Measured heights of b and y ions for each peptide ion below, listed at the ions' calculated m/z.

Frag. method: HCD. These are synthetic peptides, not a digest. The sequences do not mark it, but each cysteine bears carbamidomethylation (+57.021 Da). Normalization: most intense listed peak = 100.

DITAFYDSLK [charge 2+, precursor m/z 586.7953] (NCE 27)
(147.113,3) [y1+] (229.118,38) [b2+] (260.197,2) [y2+]
(313.163,1) [y5++] (330.166,13) [b3+] (347.229,6) [y3+]
(386.697,3) [y6++] (401.203,4) [b4+] (422.216,1) [y7++]
(462.256,6) [y4+] (472.740,6) [y8++] (529.282,1) [y9++]
(548.271,1) [b5+] (625.319,23) [y5+] (772.388,56) [y6+]
(843.425,41) [y7+] (944.472,100) [y8+]

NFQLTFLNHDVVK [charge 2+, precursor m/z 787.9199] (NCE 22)
(147.113,25) [y1+] (246.181,19) [y2+] (262.119,27) [b2+]
(345.250,14) [y3+] (390.177,78) [b3+] (460.277,12) [y4+]
(503.261,34) [b4+] (593.335,5) [y10++] (597.336,15) [y5+]
(604.309,19) [b5+] (615.799,3) [b10++] (657.364,78) [y11++]
(665.333,12) [b11++] (711.378,36) [y6+] (714.867,9) [b12++]
(730.898,32) [y12++] (751.377,8) [b6+] (824.462,42) [y7+]
(864.461,8) [b7+] (971.531,58) [y8+] (978.504,5) [b8+]
(1072.579,100) [y9+] (1115.563,7) [b9+] (1185.663,70) [y10+]
(1230.590,8) [b10+] (1313.721,26) [y11+] (1329.659,23) [b11+]
(1428.727,32) [b12+]

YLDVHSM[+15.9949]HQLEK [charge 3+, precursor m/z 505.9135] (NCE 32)
(147.113,32) [y1+] (276.155,17) [y2+] (277.155,13) [b2+]
(389.239,12) [y3+] (392.182,12) [b3+] (444.716,3) [y7++]
(513.245,67) [y8++] (517.298,10) [y4+] (562.779,39) [y9++]
(564.251,3) [b9++] (620.293,100) [y10++] (620.793,39) [b10++]
(654.357,10) [y5+] (676.835,64) [y11++] (801.392,10) [y6+]
(888.424,25) [y7+] (1025.483,4) [y8+]

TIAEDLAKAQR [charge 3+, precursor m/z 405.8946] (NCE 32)
(175.119,25) [y1+] (215.139,21) [b2+] (251.658,9) [y4++]
(286.176,1) [b3+] (287.177,13) [y5++] (303.178,12) [y2+]
(343.719,26) [y6++] (374.215,61) [y3+] (401.233,40) [y7++]
(457.253,11) [b9++] (465.754,26) [y8++] (501.272,82) [y9++]
(502.310,69) [y4+] (521.282,1) [b10++] (530.246,1) [b5+]
(557.814,3) [y10++] (573.347,100) [y5+] (686.431,28) [y6+]
(801.458,49) [y7+] (913.499,1) [b9+] (930.500,7) [y8+]
(1001.537,3) [y9+]

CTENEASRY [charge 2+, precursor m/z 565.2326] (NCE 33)
(182.081,17) [y1+] (262.086,24) [b2+] (338.182,10) [y2+]
(391.128,6) [b3+] (425.214,24) [y3+] (496.251,47) [y4+]
(625.294,30) [y5+] (739.337,72) [y6+] (868.380,100) [y7+]
(969.427,34) [y8+]

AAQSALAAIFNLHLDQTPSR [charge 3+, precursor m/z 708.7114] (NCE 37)
(143.081,37) [b2+] (175.119,20) [y1+] (271.140,21) [b3+]
(358.172,9) [b4+] (359.204,34) [y3+] (429.209,11) [b5+]
(460.251,14) [y4+] (477.244,26) [y8++] (533.786,9) [y9++]
(542.293,4) [b6+] (588.310,69) [y5+] (590.807,15) [y10++]
(613.330,5) [b7+] (664.341,33) [y11++] (703.337,53) [y6+]
(720.883,17) [y12++] (756.402,21) [y13++] (791.920,23) [y14++]
(816.421,70) [y7+] (848.462,10) [y15++] (927.497,4) [y17++]
(953.480,100) [y8+] (1066.564,36) [y9+] (1180.607,45) [y10+]
(1327.675,57) [y11+] (1440.759,14) [y12+] (1511.797,9) [y13+]
(1582.834,4) [y14+]

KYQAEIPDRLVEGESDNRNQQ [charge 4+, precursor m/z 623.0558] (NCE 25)
(147.076,100) [y1+] (610.967,10) [b16+++] (620.304,31) [b5+]
(657.364,20) [b11++] (659.322,6) [y5+] (701.015,10) [b18+++]
(721.886,29) [b12++] (733.388,23) [b6+] (739.029,38) [b19+++]
(750.396,23) [b13++] (774.349,6) [y6+] (781.716,91) [b20+++]
(814.918,37) [b14++] (861.381,25) [y7+] (878.914,6) [y15++]
(915.947,10) [b16++]

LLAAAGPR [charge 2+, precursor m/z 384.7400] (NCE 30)
(175.119,2) [y1+] (227.175,22) [b2+] (298.213,4) [b3+]
(329.193,6) [y3+] (400.230,16) [y4+] (471.267,21) [y5+]
(542.305,100) [y6+] (655.389,15) [y7+]

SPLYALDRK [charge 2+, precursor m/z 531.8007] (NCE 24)
(147.113,31) [y1+] (185.092,50) [b2+] (298.176,68) [b3+]
(303.214,76) [y2+] (383.216,8) [y6++] (418.241,24) [y3+]
(439.758,71) [y7++] (458.748,12) [b8++] (461.239,42) [b4+]
(488.285,67) [y8++] (602.362,100) [y5+] (760.388,32) [b7+]
(765.425,86) [y6+] (878.509,30) [y7+]

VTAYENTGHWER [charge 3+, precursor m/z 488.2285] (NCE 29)
(175.119,22) [y1+] (201.123,32) [b2+] (304.162,7) [y2+]
(435.224,3) [b4+] (450.210,18) [y7++] (487.222,3) [b9++]
(490.241,18) [y3+] (514.731,31) [y8++] (596.263,52) [y9++]
(627.300,15) [y4+] (631.781,100) [y10++] (682.305,54) [y11++]
(684.321,24) [y5+] (785.369,10) [y6+] (899.412,16) [y7+]
(1028.454,13) [y8+] (1191.518,5) [y9+]

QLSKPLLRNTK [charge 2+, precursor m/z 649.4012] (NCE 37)
(147.113,10) [y1+] (242.150,8) [b2+] (329.182,5) [b3+]
(362.203,2) [y3+] (421.266,4) [y7++] (485.314,3) [y8++]
(518.305,6) [y4+] (585.372,2) [y10++] (631.389,6) [y5+]
(744.473,6) [y6+] (841.525,100) [y7+] (969.620,8) [y8+]
(1056.652,34) [y9+] (1169.736,2) [y10+]

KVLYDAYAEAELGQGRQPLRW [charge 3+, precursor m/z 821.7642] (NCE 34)
(205.097,32) [y1+] (228.171,11) [b2+] (341.255,11) [b3+]
(504.318,3) [b4+] (549.302,3) [y9++] (571.335,13) [y4+]
(605.844,15) [y10++] (619.345,5) [b5+] (699.394,5) [y5+]
(705.884,21) [y12++] (770.405,10) [y13++] (805.924,17) [y14++]
(887.455,45) [y15++] (922.974,79) [y16++] (980.487,70) [y17++]
(1062.019,62) [y18++] (1118.561,100) [y19++] (1168.095,44) [y20++]

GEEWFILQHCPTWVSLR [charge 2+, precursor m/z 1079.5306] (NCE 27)
(175.119,20) [y1+] (187.071,5) [b2+] (316.114,16) [b3+]
(375.235,33) [y3+] (474.303,12) [y4+] (502.193,17) [b4+]
(578.290,7) [y9++] (649.262,34) [b5+] (660.383,5) [y5+]
(698.861,15) [y11++] (755.403,21) [y12++] (762.346,41) [b6+]
(828.938,21) [y13++] (858.483,79) [y7+] (875.430,20) [b7+]
(921.977,20) [y14++] (986.499,20) [y15++] (1003.488,12) [b8+]
(1018.514,72) [y8+] (1140.547,24) [b9+] (1155.573,100) [y9+]
(1283.631,66) [y10+] (1300.578,28) [b10+] (1396.715,67) [y11+]
(1509.799,23) [y12+] (1656.868,11) [y13+] (1684.758,5) [b13+]
(1783.826,7) [b14+] (1983.942,4) [b16+]